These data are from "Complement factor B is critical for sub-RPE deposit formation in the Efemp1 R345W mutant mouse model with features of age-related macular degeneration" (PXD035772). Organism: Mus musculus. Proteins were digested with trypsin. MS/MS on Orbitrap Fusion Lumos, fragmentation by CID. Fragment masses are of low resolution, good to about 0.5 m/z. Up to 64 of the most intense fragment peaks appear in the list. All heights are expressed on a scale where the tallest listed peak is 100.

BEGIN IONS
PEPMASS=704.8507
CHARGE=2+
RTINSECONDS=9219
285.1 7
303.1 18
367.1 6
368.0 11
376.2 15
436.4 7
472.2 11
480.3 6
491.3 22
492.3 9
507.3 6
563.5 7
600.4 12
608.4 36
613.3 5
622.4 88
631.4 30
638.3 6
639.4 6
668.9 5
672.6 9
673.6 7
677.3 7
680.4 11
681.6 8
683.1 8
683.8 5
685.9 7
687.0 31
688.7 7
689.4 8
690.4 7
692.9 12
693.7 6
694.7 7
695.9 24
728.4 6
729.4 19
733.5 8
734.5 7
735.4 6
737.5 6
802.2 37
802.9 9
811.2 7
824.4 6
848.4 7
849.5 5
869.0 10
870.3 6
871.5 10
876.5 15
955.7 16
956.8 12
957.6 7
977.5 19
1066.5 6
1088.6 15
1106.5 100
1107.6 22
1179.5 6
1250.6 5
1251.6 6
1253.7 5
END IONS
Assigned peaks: b7 at 1106.5; b8(2+) at 622.4; precursor-18(2+) at 695.9; b7+i at 1107.6; b4 at 729.4; b6 at 977.5; y2 at 303.1; b7-18 at 1088.6; b5 at 876.5; b3 at 600.4; b2 at 472.2; y5 at 680.4; a5 at 848.4; y2-18 at 285.1; y8 at 1066.5
Sequence: (+229.16)-LEQEFTEHF (confidence 0.99)
Modified residues: a TMT 6/10/11-plex tag on the N-terminus; Calculated monoisotopic mass: 1407.6873 Da; Explained intensity: 44%; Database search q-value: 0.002; From protein: Disks large homolog 1 (Dlg1, Q811D0); Protein's organism: Mus musculus; Observed mass: 1407.687 Da; Termini: one end was not made by the enzyme